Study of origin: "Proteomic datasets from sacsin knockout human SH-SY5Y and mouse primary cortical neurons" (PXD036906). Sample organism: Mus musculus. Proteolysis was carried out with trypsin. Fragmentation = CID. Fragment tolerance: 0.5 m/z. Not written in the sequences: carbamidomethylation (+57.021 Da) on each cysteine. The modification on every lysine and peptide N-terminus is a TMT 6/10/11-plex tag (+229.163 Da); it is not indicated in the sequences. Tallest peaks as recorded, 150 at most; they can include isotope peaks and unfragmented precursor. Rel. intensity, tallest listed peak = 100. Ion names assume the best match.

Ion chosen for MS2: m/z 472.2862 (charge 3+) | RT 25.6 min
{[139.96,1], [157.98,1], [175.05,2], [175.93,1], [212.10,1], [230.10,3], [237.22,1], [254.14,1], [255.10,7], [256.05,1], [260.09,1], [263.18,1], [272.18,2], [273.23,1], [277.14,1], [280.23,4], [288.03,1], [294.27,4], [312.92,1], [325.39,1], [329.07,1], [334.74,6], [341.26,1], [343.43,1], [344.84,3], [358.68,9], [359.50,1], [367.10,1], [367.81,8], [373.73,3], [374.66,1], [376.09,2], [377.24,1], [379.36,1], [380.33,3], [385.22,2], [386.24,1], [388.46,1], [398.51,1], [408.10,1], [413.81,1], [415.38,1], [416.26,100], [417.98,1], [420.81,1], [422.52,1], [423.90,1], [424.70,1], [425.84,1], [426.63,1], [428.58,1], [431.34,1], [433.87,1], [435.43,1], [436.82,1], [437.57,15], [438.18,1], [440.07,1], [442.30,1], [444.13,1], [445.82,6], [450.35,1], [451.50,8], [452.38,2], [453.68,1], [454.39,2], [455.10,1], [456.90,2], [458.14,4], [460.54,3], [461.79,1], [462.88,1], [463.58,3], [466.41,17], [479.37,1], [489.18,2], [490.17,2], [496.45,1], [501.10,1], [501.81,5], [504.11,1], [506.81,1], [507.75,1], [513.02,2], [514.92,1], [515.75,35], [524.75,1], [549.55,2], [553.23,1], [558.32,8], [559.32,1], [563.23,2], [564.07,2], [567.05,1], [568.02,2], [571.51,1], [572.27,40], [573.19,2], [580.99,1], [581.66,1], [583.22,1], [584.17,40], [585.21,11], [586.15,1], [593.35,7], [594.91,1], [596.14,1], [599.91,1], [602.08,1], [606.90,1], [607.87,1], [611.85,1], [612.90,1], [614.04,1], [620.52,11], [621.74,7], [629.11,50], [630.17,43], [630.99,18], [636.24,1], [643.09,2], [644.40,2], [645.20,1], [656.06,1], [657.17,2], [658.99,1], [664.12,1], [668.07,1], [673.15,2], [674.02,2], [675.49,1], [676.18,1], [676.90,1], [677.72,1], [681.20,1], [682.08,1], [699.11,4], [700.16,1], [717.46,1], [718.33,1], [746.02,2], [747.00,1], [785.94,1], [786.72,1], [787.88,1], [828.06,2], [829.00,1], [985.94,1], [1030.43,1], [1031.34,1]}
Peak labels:
175.05 y1
272.18 y2
584.17 y5
294.27 b1 2+
358.68 b2 2+
416.26 b3 2+
451.50 b4 2+
515.75 b5 2+
572.27 b6 2+
620.52 b7 2+
255.10 y2-NH3
466.41 p-H2O 3+
585.21 y5 M+1
Candidates, best first:
#1 KEDAQLPR, probability 99%
Elemental formula: C56[13C]8H109N15[15N]2O18 | Monoisotopic mass: 1413.8346 Da | Precursor mass error: +1.6 ppm | Explained intensity: 48% | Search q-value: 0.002 | Protein match: Stromal membrane-associated protein 2 (Smap2, Q7TN29) | Organism: Mus musculus | Stretches of unproven order: none